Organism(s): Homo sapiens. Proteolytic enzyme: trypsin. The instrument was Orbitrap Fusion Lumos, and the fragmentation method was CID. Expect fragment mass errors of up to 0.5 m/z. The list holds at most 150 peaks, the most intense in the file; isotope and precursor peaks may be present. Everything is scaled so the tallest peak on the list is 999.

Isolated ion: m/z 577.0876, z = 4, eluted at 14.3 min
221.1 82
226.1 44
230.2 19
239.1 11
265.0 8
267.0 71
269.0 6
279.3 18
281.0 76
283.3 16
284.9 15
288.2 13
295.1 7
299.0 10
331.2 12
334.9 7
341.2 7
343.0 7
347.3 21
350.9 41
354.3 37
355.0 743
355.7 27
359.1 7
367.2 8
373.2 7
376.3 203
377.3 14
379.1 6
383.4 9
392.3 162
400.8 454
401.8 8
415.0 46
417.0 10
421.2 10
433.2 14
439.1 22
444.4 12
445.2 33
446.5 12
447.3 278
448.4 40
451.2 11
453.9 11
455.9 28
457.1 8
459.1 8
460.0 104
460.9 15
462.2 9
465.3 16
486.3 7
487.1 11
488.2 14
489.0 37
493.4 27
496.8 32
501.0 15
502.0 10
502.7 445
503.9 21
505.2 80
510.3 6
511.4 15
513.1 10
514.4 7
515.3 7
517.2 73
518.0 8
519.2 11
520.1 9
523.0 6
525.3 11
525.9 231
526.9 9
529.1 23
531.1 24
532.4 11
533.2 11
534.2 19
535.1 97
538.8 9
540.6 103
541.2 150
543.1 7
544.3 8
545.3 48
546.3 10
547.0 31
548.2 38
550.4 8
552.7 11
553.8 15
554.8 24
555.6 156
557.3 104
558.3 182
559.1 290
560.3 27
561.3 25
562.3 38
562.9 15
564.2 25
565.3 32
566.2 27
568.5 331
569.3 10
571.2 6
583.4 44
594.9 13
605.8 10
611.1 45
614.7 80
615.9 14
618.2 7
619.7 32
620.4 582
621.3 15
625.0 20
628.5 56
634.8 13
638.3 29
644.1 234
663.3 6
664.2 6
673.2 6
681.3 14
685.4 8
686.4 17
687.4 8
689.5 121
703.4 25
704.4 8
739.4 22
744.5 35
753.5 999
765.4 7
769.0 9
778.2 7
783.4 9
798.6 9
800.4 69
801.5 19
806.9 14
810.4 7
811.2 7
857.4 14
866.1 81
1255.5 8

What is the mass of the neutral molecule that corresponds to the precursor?
2304.321 Da, which is the difference m/z − 1.00728 multiplied by 4.

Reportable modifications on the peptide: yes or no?
Yep: a TMT 6/10/11-plex tag on the N-terminus, a TMT 6/10/11-plex tag on K5 and a TMT 6/10/11-plex tag on K14.

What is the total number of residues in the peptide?
The peptide has 14 residues.

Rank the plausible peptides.
1. (tmt)-TPHQK(tmt)PTEQPQQAK(tmt), confident

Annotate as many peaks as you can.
{"753.5": "b9++", "620.4": "b12+++", "400.8": "y5++", "502.7": "b9+++", "447.3": "y2", "644.1": "b13+++", "525.9": "b5++", "376.3": "y1", "558.3": "y3-NH3", "689.5": "b8++", "557.3": "y3-H2O", "460.0": "b8+++", "535.1": "b10+++", "866.1": "b11++", "800.4": "y5", "628.5": "y9++", "448.4": "y2 13C", "565.3": "b3", "703.4": "y4", "347.3": "b4++", "801.5": "y5 13C", "377.3": "y1 13C", "704.4": "y4 13C"}